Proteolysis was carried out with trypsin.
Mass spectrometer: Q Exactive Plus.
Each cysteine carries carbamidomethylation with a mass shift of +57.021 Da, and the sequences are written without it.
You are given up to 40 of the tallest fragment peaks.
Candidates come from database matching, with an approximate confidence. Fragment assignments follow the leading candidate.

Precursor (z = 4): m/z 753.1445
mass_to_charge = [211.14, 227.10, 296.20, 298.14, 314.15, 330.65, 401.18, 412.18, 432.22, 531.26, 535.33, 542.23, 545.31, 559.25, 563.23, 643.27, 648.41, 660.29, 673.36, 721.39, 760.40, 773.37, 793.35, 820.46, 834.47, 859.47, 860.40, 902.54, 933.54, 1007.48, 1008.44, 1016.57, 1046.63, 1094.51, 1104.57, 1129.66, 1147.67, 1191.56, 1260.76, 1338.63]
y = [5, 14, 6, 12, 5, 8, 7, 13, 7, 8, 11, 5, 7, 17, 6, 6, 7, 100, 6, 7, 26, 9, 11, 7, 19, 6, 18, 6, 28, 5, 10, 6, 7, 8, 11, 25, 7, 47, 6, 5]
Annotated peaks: y4+ (563.23) | y5+ (660.29) | y5++ (330.65) | y6+ (773.37) | y7+ (860.40) | y8+ (1007.48) | y9+ (1094.51) | y10+ (1191.56) | y11+ (1338.63) | b2+ (211.14) | b5+ (535.33) | b6+ (648.41) | b8+ (834.47) | b9+ (933.54) | b10+ (1046.63) | b11+ (1147.67) | b12+ (1260.76) | y5-NH3+ (643.27) | b11-H2O+ (1129.66) | internal-PE (227.10) | internal-PEA (298.14) | internal-PEAN (412.18) | internal-PEANF (559.25)
First choice: LPPLNIGEVLTLPEANFPSFSLPNCNR - 0.99
Modifications: only the fixed ones
Chemical formula: C136H213N35O40S
Mass error: +2.0 ppm
Intensity explained: 73%
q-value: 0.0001
Measured neutral mass: 3008.549 Da